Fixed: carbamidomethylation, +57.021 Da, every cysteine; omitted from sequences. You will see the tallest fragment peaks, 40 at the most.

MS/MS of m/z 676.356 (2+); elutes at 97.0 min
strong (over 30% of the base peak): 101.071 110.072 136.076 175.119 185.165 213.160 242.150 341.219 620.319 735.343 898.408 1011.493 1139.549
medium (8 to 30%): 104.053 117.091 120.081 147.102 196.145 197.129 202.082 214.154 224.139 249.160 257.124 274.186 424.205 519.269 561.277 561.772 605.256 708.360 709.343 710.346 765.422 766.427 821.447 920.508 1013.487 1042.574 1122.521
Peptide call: VIQLYDTMNVR, probability 0.99
Mods: none; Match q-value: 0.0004; Protein: AAA+ ATPase domain-containing protein (CHLRE_14g627576v5, A0A2K3CYE9); Position in protein: 1777-1787; Organism: Chlamydomonas reinhardtii; Precursor neutral mass: 1350.697 Da
Peaks accounted for:
- a2, 185.165
- y7, 898.408
- Y immonium, 136.076
- y5, 620.319
- y8, 1011.493
- b3, 341.219
- Q immonium, 101.071
- b2, 213.160
- y6, 735.343
- y1, 175.119
- int(IQ), 242.150
- y9, 1139.549
- int(IQ-CO), 214.154
- y9-H2O^2, 561.277
- y9-NH3, 1122.521
- M immonium, 104.053
- y4, 519.269
- y2, 274.186

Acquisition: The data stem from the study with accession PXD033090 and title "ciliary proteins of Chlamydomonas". Sample from Chlamydomonas reinhardtii. Digestion protease: trypsin. Instrument: Q Exactive HF; fragmentation: HCD.